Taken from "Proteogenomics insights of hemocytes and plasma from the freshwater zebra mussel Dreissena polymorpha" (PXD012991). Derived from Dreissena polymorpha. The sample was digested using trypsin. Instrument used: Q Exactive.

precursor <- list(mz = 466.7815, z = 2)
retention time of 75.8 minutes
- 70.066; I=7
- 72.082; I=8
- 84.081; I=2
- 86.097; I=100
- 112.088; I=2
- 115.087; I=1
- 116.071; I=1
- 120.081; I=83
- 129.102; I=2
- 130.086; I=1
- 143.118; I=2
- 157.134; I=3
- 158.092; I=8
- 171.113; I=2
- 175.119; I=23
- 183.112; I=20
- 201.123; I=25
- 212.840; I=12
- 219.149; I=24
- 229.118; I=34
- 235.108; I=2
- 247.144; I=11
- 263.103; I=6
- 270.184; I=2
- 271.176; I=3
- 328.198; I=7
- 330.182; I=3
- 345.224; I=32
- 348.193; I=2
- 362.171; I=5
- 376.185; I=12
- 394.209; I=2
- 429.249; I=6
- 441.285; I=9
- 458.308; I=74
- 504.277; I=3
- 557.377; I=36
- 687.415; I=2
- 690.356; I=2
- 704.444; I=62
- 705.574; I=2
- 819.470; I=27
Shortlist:
- LDFVLGLR | 99%
Elemental formula: C44H73N11O11
Error: -0.7 ppm
Explained intensity: 90%
Cleavages seen: 6 of 7
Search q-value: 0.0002
Measured neutral mass: 931.548 Da
Matched peaks:
- 70.066; I=7 ?
- 72.082; I=8 V immonium
- 84.081; I=2 ?
- 86.097; I=100 L/I immonium
- 112.088; I=2 R-NH3 immonium
- 115.087; I=1 ?
- 116.071; I=1 ?
- 120.081; I=83 F immonium
- 129.102; I=2 ?
- 130.086; I=1 ?
- 143.118; I=2 internal LG-CO
- 157.134; I=3 ?
- 158.092; I=8 y1-NH3
- 171.113; I=2 internal LG
- 175.119; I=23 y1
- 183.112; I=20 ?
- 201.123; I=25 a2
- 212.840; I=12 ?
- 219.149; I=24 internal FV-CO
- 229.118; I=34 b2
- 235.108; I=2 internal DF-CO
- 247.144; I=11 internal FV
- 263.103; I=6 internal DF
- 270.184; I=2 ?
- 271.176; I=3 y2-NH3
- 328.198; I=7 y3-NH3
- 330.182; I=3 ?
- 345.224; I=32 y3
- 348.193; I=2 a3
- 362.171; I=5 internal DFV
- 376.185; I=12 b3
- 394.209; I=2 ?
- 429.249; I=6 ?
- 441.285; I=9 y4-NH3
- 458.308; I=74 y4
- 504.277; I=3 ?
- 557.377; I=36 y5
- 687.415; I=2 y6-NH3
- 690.356; I=2 ?
- 704.444; I=62 y6
- 705.574; I=2 ?
- 819.470; I=27 y7